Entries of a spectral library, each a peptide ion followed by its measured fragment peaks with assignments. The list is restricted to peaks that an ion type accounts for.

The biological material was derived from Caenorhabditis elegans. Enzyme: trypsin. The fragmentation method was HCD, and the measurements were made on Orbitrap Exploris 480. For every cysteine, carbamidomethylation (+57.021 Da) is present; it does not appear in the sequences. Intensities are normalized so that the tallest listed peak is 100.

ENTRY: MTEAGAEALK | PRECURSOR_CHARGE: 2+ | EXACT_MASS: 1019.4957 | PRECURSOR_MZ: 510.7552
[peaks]
129.065 / 4 int. AG
129.101 / 23 y1-H2O
130.086 / 11 y1-NH3
147.112 / 27 y1
201.087 / 9 int. EA
203.102 / 16 int. TE-CO
205.099 / 75 a2
213.086 / 8 int. TE-H2O
215.083 / 43 b2-H2O
231.097 / 10 int. TE
233.094 / 55 b2
258.108 / 8 int. EAG
260.195 / 17 y2
302.132 / 9 int. TEA
329.144 / 12 int. EAGA
331.232 / 21 y3
344.124 / 24 b3-H2O
362.139 / 7 b3
436.229 / 5 y9-H2O^2
460.274 / 11 y4
501.752 / 15 precursor-H2O^2
531.311 / 12 y5
588.331 / 58 y6
659.367 / 90 y7
770.397 / 18 y8-H2O
788.411 / 100 y8
889.457 / 78 y9
END
Certainty: 0.99

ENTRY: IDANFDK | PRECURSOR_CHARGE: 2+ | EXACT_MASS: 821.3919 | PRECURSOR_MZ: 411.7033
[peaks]
120.080 / 100 imm(F)
129.101 / 64 y1-H2O
130.086 / 17 y1-NH3
147.112 / 45 y1
201.122 / 32 a2
229.116 / 28 b2
262.140 / 31 y2
409.204 / 32 y3
523.247 / 24 y4
594.282 / 75 y5
END
Certainty: 0.95

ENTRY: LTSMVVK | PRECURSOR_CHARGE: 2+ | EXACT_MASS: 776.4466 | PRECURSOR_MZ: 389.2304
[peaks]
129.102 / 23 y1-H2O
130.086 / 12 y1-NH3
147.112 / 35 y1
187.143 / 61 a2
189.086 / 4 int. TS
197.128 / 6 b2-H2O
199.142 / 5 int. VV
215.138 / 25 b2
219.078 / 22 int. SM
228.170 / 5 y2-H2O
246.180 / 52 y2
302.116 / 11 int. TSM-H2O
318.146 / 37 int. SMV
320.126 / 11 int. TSM
345.249 / 17 y3
419.194 / 23 int. TSMV
476.287 / 7 y4
563.320 / 83 y5
646.354 / 5 y6-H2O
664.366 / 100 y6
END
Certainty: 0.99

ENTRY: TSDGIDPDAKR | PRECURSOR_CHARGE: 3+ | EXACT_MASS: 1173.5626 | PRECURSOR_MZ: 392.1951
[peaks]
143.117 / 18 int. GI-CO
161.091 / 51 a2
171.075 / 10 b2-H2O
171.112 / 8 int. GI
175.118 / 27 y1
187.629 / 16 y3^2
189.085 / 22 b2
203.065 / 10 int. SD
213.086 / 6 int. DP
229.116 / 6 int. ID
260.087 / 12 int. SDG
284.664 / 6 y5-H2O^2
286.101 / 6 b3-H2O
286.139 / 12 int. DGI
293.668 / 83 y5^2
303.212 / 6 y2
351.181 / 21 y6^2
374.250 / 19 y3
436.233 / 14 y8^2
489.276 / 26 y4
493.750 / 8 y9^2
537.258 / 10 y10^2
586.327 / 100 y5
701.351 / 49 y6
871.459 / 7 y8
END
Certainty: 0.99